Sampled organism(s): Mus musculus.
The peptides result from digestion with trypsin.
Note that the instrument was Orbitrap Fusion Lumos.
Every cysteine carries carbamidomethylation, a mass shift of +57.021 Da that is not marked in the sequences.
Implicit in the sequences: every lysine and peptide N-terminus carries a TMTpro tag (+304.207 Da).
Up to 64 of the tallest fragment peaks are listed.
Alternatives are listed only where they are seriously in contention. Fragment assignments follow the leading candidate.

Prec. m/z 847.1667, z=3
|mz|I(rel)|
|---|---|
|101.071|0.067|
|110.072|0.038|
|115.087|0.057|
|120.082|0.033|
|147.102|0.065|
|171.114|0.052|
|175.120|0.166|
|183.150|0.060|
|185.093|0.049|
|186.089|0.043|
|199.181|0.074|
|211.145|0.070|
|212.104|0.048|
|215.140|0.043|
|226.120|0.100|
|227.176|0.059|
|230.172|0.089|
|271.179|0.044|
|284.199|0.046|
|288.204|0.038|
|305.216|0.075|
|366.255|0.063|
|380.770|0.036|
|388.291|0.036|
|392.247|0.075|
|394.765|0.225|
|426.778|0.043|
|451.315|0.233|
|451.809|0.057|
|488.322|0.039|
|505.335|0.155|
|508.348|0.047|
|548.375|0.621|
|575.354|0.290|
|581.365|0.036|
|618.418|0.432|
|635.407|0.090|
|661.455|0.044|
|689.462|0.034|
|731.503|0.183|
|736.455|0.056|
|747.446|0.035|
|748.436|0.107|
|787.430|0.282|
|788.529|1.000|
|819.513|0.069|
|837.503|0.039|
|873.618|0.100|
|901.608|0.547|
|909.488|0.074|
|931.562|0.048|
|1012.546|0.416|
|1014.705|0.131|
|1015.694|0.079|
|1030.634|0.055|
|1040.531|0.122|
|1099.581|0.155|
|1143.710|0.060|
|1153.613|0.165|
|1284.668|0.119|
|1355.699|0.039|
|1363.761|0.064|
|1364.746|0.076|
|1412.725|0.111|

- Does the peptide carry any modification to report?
  No.

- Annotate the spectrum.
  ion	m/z
y1	175.120
y2	288.204
y4	488.322
y5	575.354
y7	787.430
y9	1012.546
y10	1099.581
y12	1284.668
y13	1355.699
y14	1412.725
b1	392.247
b2	505.335
b3	618.418
b4	731.503
b5	788.529
b6	901.608
b7	1014.705
y2-NH3	271.179
a6	873.618
internal-LG	171.114
internal-SP	185.093
internal-GQ	186.089
internal-IL-CO	199.181
internal-PQ	226.120
internal-IL	227.176
internal-LLG	284.199
imm Q	101.071
tag ion	305.216

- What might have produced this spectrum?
  1) SILLGLLLGAGQSPQPDSSLIR (0.99)

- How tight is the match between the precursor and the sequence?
  The mass error is +3.0 ppm, as the calculated m/z is 847.1641.

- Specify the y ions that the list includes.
  y1, y2, y4, y5, y7, y9, y10, y12, y13 and y14.

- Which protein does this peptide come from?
  Protoporphyrinogen oxidase (Ppox, P51175), residues 196 to 217.

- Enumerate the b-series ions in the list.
  b1, b2, b3, b4, b5, b6 and b7.